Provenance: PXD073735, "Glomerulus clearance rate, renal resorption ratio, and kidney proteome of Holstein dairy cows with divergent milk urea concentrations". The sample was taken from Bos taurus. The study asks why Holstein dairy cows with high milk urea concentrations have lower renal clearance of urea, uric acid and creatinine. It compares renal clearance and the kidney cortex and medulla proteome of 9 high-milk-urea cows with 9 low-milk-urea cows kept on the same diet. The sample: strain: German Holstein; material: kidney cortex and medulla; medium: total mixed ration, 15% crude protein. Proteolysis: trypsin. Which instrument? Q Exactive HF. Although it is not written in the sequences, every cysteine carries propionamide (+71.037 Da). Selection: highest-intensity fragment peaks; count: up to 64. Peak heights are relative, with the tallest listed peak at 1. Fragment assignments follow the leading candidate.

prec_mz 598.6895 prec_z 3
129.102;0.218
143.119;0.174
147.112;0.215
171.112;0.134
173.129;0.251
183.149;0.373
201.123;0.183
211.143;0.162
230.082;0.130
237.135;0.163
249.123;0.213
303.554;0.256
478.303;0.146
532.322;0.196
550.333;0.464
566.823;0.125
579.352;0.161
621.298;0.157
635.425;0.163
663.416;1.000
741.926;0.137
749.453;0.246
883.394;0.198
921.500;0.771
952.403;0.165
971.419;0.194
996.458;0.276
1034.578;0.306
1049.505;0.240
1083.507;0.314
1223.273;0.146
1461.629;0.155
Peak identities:
- 129.102: y1-H2O
- 143.119: LG-CO internal
- 147.112: y1
- 171.112: LG internal
- 173.129: IS-CO internal
- 183.149: LP-CO internal
- 201.123: IS internal
- 211.143: LP internal
- 237.135: b2
- 478.303: y4
- 532.322: b5-H2O
- 550.333: b5
- 579.352: y5
- 635.425: a6
- 663.416: b6
- 741.926: b15-H2O 2+
- 749.453: y7
- 921.500: y9
- 1034.578: y10
Rank 1: VHISLLPLGDGLTLAFK
Conf.: near certain
Close rivals: none found
Calculated mass: 1793.0451 Da | Error: +0.9 ppm | Share of listed intensity explained: 68% | Backbone bonds with an ion: 9 of 16 | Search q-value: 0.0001 | Organism: Bos taurus | Precursor neutral mass: 1793.047 Da | Residues the ladder does not order: V1-H2, I3-L5, G9-D10, G11-L12, L14-F16